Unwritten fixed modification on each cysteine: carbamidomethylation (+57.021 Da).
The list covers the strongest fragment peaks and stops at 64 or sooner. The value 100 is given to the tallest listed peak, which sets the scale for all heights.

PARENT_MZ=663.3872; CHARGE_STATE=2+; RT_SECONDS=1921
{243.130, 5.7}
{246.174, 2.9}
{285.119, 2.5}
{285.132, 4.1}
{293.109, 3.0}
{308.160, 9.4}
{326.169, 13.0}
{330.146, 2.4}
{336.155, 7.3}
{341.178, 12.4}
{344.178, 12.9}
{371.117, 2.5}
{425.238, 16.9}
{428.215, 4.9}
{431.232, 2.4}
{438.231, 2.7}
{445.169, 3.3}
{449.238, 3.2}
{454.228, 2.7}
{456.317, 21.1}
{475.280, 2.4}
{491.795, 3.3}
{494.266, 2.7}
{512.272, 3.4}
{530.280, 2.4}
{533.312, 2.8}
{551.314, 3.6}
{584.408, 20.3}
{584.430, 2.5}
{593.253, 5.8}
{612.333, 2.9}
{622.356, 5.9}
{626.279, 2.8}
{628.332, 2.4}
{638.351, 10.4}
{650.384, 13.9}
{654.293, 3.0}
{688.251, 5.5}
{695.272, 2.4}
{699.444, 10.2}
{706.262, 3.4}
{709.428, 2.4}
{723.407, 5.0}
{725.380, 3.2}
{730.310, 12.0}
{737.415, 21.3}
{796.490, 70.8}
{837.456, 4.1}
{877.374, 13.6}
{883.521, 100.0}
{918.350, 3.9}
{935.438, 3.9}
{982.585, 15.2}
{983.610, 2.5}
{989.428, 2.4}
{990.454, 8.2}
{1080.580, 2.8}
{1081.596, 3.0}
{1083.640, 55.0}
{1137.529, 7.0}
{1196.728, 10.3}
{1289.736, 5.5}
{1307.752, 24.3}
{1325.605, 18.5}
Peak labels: 456.317: y(4); 584.408: y(5) +K; 699.444: y(6) +D; 796.490: y(7) +P; 883.521: y(8) +S; 982.585: y(9) +V; 491.795: y(9)^2+; 1083.640: y(10) +T; 1196.728: y(11) +I; 243.130: b(2) +EI; 344.178: b(3) +T; 530.280: b(5) +VS; 1080.580: b(10); 533.312: y(10)-H2O^2+; 326.169: b(3)-H2O; 425.238: b(4)-H2O; 512.272: b(5)-H2O; 341.178: internal PDK; 428.215: internal SPDK; 438.231: internal PDKP; 551.314: internal PDKPI; 650.384: internal PDKPIV
Peptide: EITVSPDKPIVK 99%
Elemental formula: C60H104N14O19 | Monoisotopic mass: 1324.7602 Da | Matched intensity: 63% | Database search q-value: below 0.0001 | Protein: Uncharacterized protein isoform X1 (LOC106560505, A0ABM3CBG6) | Residues: 27-38 | Stretches of unproven order: P9-I10, V11-K12
Looks chimeric with: TSFLFHSEDSR (2+, m/z 663.31): 336.155: b(3); 449.238: b(4); 593.253: y(5); 730.310: y(6); 877.374: y(7); 990.454: y(8); 1137.529: y(9)

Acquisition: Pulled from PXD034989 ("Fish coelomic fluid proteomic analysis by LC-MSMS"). The protease here was trypsin. The data come from timsTOF Pro.